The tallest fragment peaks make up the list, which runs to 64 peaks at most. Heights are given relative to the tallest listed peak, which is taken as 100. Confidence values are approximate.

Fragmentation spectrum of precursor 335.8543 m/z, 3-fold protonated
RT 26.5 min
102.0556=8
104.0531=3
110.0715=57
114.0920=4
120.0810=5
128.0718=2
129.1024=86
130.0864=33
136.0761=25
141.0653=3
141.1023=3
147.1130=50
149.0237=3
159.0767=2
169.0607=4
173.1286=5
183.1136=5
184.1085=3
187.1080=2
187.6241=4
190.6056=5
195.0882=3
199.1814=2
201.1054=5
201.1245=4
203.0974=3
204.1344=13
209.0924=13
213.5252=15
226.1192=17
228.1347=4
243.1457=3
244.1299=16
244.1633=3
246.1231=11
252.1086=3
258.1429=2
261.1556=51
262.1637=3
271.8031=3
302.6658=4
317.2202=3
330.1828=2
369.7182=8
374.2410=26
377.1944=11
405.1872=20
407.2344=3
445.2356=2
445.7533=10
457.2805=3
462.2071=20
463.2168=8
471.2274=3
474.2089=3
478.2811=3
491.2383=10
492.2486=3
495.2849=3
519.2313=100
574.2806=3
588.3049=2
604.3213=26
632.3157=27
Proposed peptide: LIFIDCPGK
Assignment confidence: leaning
Peak labels:
* 120.0810 = imm. F
* 129.1024 = y1-H2O
* 130.0864 = y1-NH3
* 147.1130 = y1
* 187.1080 = y2-NH3
* 199.1814 = a2
* 204.1344 = y2
* 330.1828 = prec-NH3+++
* 374.2410 = b3
* 519.2313 = y5
* 632.3157 = y6

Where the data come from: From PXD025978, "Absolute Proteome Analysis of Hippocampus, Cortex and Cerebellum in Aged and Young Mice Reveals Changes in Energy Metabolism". The biological source of the sample is Mus musculus. The sample: strain: C57BL/10J; extract: SDS lysate, MED FASP LysC and trypsin digest. Digestion protease: trypsin. Instrument: Q Exactive HF; fragmentation: HCD.